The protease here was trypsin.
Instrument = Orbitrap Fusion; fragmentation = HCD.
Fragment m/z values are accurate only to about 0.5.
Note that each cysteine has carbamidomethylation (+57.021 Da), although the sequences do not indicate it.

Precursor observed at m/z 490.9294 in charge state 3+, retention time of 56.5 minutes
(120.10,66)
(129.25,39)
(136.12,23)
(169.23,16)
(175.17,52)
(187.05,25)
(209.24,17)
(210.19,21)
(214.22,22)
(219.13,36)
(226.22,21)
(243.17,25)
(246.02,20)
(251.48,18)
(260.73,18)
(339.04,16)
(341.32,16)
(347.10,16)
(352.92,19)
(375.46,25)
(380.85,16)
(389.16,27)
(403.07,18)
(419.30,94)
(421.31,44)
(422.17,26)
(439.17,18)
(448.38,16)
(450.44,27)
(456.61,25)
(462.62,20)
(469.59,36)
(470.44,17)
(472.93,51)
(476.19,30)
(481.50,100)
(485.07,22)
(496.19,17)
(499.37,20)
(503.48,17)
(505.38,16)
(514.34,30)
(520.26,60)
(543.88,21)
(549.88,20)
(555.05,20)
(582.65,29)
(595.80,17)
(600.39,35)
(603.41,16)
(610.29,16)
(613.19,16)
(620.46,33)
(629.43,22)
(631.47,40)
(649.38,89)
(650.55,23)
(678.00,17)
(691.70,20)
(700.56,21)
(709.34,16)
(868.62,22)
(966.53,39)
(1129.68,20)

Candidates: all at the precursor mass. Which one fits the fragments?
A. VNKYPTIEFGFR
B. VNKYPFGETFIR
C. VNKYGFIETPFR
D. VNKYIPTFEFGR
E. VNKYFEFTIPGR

The answer is C. Count the b and y ions that match: 7 for A, 7 for B, 13 for C, 7 for D and 7 for E.

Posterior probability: 99%
Explained peaks: 419.30 -> y3, 649.38 -> y5, 120.10 -> F immonium, 520.26 -> y4, 175.17 -> y1, 966.53 -> y8, 476.19 -> b8++, 650.55 -> y5 13C, 136.12 -> Y immonium, 485.07 -> parent-H2O+++, 629.43 -> y10++, 214.22 -> b2, 210.19 -> y3++, 1129.68 -> y9, 260.73 -> y4++, 709.34 -> b6, 505.38 -> b4